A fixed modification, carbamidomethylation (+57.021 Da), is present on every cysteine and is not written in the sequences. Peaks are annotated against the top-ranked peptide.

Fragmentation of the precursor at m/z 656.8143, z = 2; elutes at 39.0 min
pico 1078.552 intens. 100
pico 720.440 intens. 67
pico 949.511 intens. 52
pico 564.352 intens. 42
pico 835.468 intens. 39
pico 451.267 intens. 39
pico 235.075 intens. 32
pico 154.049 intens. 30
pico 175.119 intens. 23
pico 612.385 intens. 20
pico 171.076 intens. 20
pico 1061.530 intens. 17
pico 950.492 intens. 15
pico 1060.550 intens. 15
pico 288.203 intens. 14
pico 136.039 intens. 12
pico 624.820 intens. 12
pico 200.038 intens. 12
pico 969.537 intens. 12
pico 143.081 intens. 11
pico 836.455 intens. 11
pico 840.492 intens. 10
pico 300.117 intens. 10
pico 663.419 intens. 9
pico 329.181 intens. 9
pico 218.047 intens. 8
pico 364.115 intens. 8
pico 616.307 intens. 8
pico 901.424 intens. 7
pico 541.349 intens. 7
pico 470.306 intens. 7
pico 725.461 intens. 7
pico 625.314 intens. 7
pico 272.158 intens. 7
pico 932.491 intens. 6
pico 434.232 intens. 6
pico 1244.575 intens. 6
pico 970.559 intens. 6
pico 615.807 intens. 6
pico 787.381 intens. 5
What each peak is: 175.119 -> y1 +R, 288.203 -> y2 +L, 451.267 -> y3 +Y, 564.352 -> y4 +I, 663.419 -> y5 +V, 720.440 -> y6 +G, 835.468 -> y7 +D, 949.511 -> y8 +N, 1078.552 -> y9 +E, 235.075 -> b2 +SM[Oxidation], 364.115 -> b3 +E, 932.491 -> y8-NH3, 1060.550 -> y9-H2O, 1061.530 -> y9-NH3, 171.076 -> b2-CH4SO, 300.117 -> b3-CH4SO
Likeliest peptide: SM[Oxidation]ENDGVIYLR
Confidence: confident, 99%
Modified residues: oxidation on M2
Elemental formula: C55H89N15O20S
Calculated monoisotopic mass: 1311.6129 Da
Error: +0.9 ppm
Matched intensity: 67%
Bonds covered: 9 of 10
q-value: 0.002
Measured neutral mass: 1311.614 Da
Stretches of unproven order: S1-M2

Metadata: Conditions of this sample: organism: Paraescarpia echinospica with endosymbiont; material: trophosome; setting: deep-sea cold seep. The proteins had been digested by trypsin. Spectra were acquired on LTQ Orbitrap.